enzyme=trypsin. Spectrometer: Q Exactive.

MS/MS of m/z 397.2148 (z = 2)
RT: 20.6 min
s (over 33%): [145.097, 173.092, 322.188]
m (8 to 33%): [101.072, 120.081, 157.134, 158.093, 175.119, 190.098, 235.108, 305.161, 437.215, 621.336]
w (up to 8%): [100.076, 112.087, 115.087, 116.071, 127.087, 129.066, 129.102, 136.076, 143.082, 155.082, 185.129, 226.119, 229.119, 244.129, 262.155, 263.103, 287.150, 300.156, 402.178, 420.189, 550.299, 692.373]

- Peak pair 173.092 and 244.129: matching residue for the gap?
  The separation is 71.037, consistent with alanine (A) at residue mass 71.037.

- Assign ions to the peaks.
  m/z 145.10: a2
m/z 322.19: y2
m/z 173.09: b2
m/z 175.12: y1
m/z 621.34: y5
m/z 157.13: int(AI-CO)
m/z 120.08: immonium F
m/z 305.16: y2-NH3
m/z 158.09: y1-NH3
m/z 437.22: y3
m/z 235.11: int(DF-CO)
m/z 115.09: int(AA-CO)
m/z 550.30: y4
m/z 692.37: y6
m/z 300.16: int(AID)
m/z 244.13: b3
m/z 420.19: y3-NH3
m/z 185.13: int(AI)
m/z 263.10: int(DF)
m/z 143.08: int(AA)
m/z 112.09: immonium R-NH3
m/z 155.08: b2-H2O
m/z 229.12: int(ID)
m/z 226.12: b3-H2O

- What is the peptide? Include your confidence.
  TAAIDFR [99%]

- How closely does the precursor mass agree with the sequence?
  m/z calculated: 397.2138. Resulting error: +2.6 ppm.

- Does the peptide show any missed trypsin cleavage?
  No missed cleavages.